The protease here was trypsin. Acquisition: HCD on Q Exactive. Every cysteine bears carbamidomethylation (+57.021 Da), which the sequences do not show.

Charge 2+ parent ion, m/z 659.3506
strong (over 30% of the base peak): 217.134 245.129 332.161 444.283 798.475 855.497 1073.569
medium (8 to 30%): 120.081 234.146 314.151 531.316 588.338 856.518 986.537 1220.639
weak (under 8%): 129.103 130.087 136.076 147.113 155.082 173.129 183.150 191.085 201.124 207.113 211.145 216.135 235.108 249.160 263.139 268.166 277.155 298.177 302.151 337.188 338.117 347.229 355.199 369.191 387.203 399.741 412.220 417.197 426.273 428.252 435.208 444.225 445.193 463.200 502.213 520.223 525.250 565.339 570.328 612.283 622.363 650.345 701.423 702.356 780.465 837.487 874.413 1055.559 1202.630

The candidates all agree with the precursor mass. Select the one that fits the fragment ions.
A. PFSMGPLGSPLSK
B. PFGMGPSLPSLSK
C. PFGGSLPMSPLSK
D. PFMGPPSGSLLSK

A
The b and y ions that match come to 19 for A, 8 for B, 10 for C and 6 for D.

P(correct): 0.99
Peak labels:
217.134: a2
332.161: b3
444.283: y4
245.129: b2
1073.569: y11
855.497: y9
798.475: y8
234.146: y2
588.338: y6
314.151: b3-H2O
986.537: y10
1220.639: y12
120.081: immonium F
531.316: y5
129.103: y1-H2O
147.113: y1
235.108: internal-FS
173.129: internal-LS-CO
216.135: y2-H2O
298.177: internal-SPL
183.150: internal-PL-CO
650.345: prec-H2O²⁺
399.741: y8²⁺
1055.559: y11-H2O
837.487: y9-H2O
211.145: internal-PL
201.124: internal-LS
426.273: y4-H2O
435.208: a4
445.193: b4-H2O
130.087: y1-NH3
701.423: y7
355.199: internal-PLGS
780.465: y8-H2O
520.223: b5
155.082: internal-GP
463.200: b4
570.328: y6-H2O
347.229: y3
502.213: b5-H2O
874.413: b9
268.166: internal-GPL
207.113: internal-FS-CO
1202.630: y12-H2O
428.252: y9²⁺
565.339: internal-PLGSPL